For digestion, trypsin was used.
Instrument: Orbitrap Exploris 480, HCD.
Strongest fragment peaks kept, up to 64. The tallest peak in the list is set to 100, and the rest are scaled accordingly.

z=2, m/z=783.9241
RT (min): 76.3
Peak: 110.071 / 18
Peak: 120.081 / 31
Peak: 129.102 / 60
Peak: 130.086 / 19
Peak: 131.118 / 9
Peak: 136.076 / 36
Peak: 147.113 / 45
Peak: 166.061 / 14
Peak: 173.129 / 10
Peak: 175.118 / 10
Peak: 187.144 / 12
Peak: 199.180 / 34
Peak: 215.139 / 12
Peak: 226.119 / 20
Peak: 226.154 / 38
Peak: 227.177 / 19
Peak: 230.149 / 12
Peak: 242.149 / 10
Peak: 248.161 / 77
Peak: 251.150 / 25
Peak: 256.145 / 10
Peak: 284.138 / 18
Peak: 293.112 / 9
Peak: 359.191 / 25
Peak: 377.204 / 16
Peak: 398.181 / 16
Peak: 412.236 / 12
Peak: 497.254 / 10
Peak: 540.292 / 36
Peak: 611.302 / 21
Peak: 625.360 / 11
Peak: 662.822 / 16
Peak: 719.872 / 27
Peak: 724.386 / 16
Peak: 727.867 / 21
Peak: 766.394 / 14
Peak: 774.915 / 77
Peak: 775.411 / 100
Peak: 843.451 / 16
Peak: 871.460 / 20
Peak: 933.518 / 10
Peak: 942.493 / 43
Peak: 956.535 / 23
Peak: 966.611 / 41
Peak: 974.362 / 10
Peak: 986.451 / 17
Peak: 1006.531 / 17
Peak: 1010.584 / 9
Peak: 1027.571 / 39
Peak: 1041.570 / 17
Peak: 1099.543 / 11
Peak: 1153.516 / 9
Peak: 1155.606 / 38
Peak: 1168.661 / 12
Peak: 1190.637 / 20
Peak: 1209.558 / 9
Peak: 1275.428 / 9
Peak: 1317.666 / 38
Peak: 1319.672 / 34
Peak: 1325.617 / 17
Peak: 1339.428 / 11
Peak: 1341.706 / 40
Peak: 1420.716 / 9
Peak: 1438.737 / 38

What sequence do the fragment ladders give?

Precursor m/z = 783.9241, charge = 2+, neutral mass = 1565.834 Da.

Beginning at water plus a proton (19.018), read the y ions from the C-terminus:
y1 147.113: +128.095 = K
y2 248.161: +101.048 = T
y3 377.204: +129.043 = E
y5 611.302: +234.098 = possibly A + Y, or F + S, or H + P
y6 724.386: +113.084 = L/I
y7 871.460: +147.074 = F
y8 942.493: +71.033 = A
y9 1041.570: +99.077 = V
y10 1155.606: +114.036 = N
y12 1438.737: +283.131 = possibly P + W
From the last y ion to the whole peptide (MH+): 128.10 = K

b series, N-terminal residue first, counted from a proton (1.007):
b2 226.154: +225.147 = possibly K + P
b3 412.236: +186.082 = W
b(n) 843.451: +431.215 = a gap, not read here
b(n) 956.535: +113.084 = L/I
b(n) 1027.571: +71.036 = A
b(n) 1190.637: +163.066 = Y
b(n) 1319.672: +129.035 = E
b(n) 1420.716: +101.044 = T
Beyond the last b ion, up to the whole peptide (MH+, less water): 128.11 = K

Joining the ladders at b 226.154 and y 1438.737: 97.04 = P

KPWNVAFLAYETK matches; calculated mass 1565.824 Da. These steps cannot tell L from I.

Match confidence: very high
Annotation: 120.081 is imm F | 129.102 is y1-H2O | 130.086 is y1-NH3 | 136.076 is imm Y | 147.113 is y1 | 226.154 is b2 | 230.149 is y2-H2O | 248.161 is y2 | 256.145 is int(PW-CO) | 284.138 is int(PW) | 293.112 is int(YE) | 359.191 is y3-H2O | 377.204 is y3 | 398.181 is int(PWN) | 412.236 is b3 | 497.254 is int(PWNV) | 611.302 is y5 | 719.872 is y12²⁺ | 724.386 is y6 | 774.915 is precursor-H2O²⁺ | 775.411 is precursor-NH3²⁺ | 843.451 is b7 | 871.460 is y7 | 942.493 is y8 | 956.535 is b8 | 1027.571 is b9 | 1041.570 is y9 | 1155.606 is y10 | 1190.637 is b10 | 1319.672 is b11 | 1420.716 is b12 | 1438.737 is y12